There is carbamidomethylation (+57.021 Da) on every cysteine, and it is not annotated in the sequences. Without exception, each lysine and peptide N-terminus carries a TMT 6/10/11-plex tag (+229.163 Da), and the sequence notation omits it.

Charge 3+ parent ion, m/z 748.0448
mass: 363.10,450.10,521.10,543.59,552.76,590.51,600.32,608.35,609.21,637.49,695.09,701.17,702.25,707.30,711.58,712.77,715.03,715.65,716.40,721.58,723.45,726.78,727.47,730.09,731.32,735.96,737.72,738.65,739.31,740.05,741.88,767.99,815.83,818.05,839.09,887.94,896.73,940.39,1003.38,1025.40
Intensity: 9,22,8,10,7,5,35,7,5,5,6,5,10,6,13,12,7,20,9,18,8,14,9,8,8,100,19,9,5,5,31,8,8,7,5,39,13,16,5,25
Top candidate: TLTSSGQVTLGEACSASTSR
Assignment confidence: 90%
Molecular formula: C87[13C]4H157N26[15N]O36S | Monoisotopic mass: 2241.1110 Da | Mass error: +0.7 ppm | Bond coverage: 8 of 19 | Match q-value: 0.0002 | Taxon: Mus musculus | Order taken from the database: T1-V8, T9-L10, G11-E12, T18-R20
Assigned peaks: b16-H2O^2 = 887.94; b10-H2O^2 = 600.32; parent-H2O^3 = 741.88; y10 = 1025.40; y4 = 450.10; b13^2 = 737.72; b17^2 = 940.39; b16^2 = 896.73; b12^2 = 702.25; y3 = 363.10; y5 = 521.10; b14^2 = 818.05; y6 = 608.35; b8 = 1003.38; y8 = 839.09

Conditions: Material from Mus musculus was analysed. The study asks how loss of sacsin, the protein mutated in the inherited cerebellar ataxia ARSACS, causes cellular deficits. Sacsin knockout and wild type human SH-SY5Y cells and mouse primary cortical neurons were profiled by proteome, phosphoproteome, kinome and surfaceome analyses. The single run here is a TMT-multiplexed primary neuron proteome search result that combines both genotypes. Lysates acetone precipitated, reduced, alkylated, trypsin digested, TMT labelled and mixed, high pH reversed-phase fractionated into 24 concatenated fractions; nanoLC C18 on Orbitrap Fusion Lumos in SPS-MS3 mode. Digested with trypsin. MS2 fragmentation method: CID. MS2 resolution: low (0.5 m/z tolerance).